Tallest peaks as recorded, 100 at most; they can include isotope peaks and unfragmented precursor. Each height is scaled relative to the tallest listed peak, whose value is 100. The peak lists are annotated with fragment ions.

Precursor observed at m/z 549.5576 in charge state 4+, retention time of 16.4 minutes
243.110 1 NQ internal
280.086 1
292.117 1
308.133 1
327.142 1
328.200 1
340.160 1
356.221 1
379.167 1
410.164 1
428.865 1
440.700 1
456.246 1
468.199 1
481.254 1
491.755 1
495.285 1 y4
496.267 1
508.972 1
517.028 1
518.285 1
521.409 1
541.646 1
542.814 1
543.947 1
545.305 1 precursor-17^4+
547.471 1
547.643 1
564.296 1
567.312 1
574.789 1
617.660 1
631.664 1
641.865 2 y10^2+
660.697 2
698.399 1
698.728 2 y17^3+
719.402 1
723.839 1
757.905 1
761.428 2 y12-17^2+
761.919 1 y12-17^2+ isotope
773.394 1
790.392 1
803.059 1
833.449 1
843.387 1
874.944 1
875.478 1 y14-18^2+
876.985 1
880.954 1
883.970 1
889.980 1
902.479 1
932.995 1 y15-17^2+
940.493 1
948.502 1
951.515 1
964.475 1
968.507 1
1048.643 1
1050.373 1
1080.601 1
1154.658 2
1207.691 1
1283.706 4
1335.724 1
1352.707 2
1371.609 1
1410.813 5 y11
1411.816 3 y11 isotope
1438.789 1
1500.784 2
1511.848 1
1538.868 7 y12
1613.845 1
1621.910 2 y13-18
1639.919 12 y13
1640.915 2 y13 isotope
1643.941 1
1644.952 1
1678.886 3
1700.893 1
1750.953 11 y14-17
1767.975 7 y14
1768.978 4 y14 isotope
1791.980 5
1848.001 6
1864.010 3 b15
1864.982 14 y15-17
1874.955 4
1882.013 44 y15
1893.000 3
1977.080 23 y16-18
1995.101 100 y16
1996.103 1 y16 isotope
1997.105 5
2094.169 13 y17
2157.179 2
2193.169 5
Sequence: TVINQTQKENLRKFYKGK
Match confidence: 0.99
Modifications: none | Molecular formula: C98H163N29O28 | Intensity explained: 76% | Bonds covered: 10 of 17 | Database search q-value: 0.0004 | Measured neutral mass: 2194.201 Da | Order not shown by the fragments: E9-F14, K16-K18

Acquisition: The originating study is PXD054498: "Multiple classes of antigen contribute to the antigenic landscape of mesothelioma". This sample is of Homo sapiens origin. Experimental condition: material: pleural effusion cells; clinical group: epithelioid malignant pleural mesothelioma; extract: HLA class I peptides (W6/32 immunoprecipitation). Note that the peptides were measured with no protease digestion. The mass spectrometer was Bruker Daltonics timsTOF series.